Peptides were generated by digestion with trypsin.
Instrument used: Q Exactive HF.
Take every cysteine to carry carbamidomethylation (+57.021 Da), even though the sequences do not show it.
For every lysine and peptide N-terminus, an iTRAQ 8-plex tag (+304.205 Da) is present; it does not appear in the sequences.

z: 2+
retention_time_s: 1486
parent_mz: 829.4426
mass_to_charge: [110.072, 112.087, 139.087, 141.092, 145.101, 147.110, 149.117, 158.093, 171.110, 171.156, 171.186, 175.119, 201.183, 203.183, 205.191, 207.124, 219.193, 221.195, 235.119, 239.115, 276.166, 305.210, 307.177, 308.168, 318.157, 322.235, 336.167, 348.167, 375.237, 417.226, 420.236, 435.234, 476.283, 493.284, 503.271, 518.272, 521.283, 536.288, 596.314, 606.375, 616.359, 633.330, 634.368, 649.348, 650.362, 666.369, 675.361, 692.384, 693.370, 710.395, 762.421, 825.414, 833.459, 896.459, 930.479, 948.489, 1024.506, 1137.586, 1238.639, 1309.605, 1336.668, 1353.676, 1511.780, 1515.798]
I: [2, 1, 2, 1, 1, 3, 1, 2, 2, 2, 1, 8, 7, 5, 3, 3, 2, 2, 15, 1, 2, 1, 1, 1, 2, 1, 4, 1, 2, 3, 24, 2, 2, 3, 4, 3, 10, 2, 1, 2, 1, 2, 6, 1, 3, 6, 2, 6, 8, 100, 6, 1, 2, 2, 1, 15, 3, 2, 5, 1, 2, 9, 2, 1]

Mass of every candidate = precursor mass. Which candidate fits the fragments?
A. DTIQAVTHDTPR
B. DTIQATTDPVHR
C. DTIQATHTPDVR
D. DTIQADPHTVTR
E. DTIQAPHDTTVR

Candidate D, DTIQADPHTVTR. The matched b and y ions number 11 for A, 11 for B, 12 for C, 16 for D and 13 for E.

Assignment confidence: 99%
Annotated peaks: immonium H at 110.072 | immonium R-NH3 at 112.087 | y1-NH3 at 158.093 | y1 at 175.119 | internal PH-CO at 207.124 | internal PH at 235.119 | y2 at 276.166 | tag ion at 305.210 | internal PHT at 336.167 | y3 at 375.237 | b1 at 420.236 | internal PHTV at 435.234 | y4 at 476.283 | a2 at 493.284 | b2-H2O at 503.271 | b2 at 521.283 | y5-NH3 at 596.314 | a3 at 606.375 | b3-H2O at 616.359 | b9-H2O²⁺ at 633.330 | b3 at 634.368 | y6-H2O at 692.384 | y6-NH3 at 693.370 | y6 at 710.395 | b4 at 762.421 | y7 at 825.414 | b5 at 833.459 | y8 at 896.459 | b6-H2O at 930.479 | b6 at 948.489 | y9 at 1024.506 | y10 at 1137.586 | y11 at 1238.639